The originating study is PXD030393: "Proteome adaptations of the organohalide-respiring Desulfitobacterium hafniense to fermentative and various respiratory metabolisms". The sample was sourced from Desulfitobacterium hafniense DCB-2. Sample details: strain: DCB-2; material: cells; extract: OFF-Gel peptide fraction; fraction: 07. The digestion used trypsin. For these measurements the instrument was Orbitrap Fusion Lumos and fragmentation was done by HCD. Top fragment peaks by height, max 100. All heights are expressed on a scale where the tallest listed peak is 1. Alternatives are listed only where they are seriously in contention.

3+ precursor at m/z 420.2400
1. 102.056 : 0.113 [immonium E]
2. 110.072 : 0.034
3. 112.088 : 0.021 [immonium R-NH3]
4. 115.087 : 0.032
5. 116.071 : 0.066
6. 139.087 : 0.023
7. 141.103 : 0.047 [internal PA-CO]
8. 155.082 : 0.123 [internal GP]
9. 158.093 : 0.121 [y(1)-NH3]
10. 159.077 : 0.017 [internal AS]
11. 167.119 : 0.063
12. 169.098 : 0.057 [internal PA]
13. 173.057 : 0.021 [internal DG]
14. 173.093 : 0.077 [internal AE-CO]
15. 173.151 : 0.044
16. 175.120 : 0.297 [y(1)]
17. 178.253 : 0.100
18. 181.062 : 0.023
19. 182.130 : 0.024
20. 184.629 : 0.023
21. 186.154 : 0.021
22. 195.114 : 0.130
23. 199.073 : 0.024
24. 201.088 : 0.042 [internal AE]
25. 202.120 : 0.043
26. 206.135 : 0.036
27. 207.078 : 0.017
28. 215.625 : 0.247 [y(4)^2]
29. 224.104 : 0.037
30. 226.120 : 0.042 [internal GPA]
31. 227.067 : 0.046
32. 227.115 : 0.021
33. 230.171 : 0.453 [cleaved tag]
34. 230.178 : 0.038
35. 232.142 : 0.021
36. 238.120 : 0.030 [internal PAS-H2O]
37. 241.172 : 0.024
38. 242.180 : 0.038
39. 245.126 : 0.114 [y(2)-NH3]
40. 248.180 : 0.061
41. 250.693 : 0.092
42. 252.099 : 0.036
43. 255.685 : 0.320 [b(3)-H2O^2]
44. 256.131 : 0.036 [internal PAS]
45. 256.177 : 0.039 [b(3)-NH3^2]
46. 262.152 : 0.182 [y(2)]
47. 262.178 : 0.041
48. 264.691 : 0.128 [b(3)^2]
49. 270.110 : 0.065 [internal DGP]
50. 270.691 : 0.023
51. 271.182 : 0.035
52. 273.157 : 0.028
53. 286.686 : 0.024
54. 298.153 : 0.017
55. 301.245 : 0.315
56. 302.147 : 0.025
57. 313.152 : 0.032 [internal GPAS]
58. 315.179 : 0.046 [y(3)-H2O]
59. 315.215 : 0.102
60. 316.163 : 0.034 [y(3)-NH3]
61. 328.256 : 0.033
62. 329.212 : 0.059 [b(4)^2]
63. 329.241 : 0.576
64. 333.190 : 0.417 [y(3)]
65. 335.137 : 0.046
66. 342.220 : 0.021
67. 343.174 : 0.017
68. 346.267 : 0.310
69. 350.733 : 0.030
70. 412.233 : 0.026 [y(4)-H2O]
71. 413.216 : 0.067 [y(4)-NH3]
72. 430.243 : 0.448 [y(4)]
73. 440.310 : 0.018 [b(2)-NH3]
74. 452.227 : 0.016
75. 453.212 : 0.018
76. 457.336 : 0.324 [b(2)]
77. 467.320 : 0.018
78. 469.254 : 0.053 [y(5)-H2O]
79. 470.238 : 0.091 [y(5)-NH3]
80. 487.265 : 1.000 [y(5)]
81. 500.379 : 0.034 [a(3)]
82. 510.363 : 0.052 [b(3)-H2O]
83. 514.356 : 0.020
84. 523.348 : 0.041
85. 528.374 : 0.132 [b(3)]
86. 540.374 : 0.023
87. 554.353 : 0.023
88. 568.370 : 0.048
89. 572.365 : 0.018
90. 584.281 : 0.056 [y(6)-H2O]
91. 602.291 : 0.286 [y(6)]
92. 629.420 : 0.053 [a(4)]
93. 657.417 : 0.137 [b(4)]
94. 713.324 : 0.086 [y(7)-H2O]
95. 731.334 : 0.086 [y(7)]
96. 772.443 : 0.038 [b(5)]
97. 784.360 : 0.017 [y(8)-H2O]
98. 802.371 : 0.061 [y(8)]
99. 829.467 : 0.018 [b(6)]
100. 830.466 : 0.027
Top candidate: VK[TMT6plex]AEDGPASR
Confidence: 0.99
Other contenders: nothing close
Modified residues: a TMT 6/10/11-plex tag on K2
Molecular formula: C50[13C]4H92N15[15N]O18
Calculated monoisotopic mass: 1257.6880 Da
Backbone bonds with an ion: 8 of 9
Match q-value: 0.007
From protein: Carbon monoxide dehydrogenase (Dhaf_2798, B8FXA3)
Location: 78-87
Precursor neutral mass: 1257.698 Da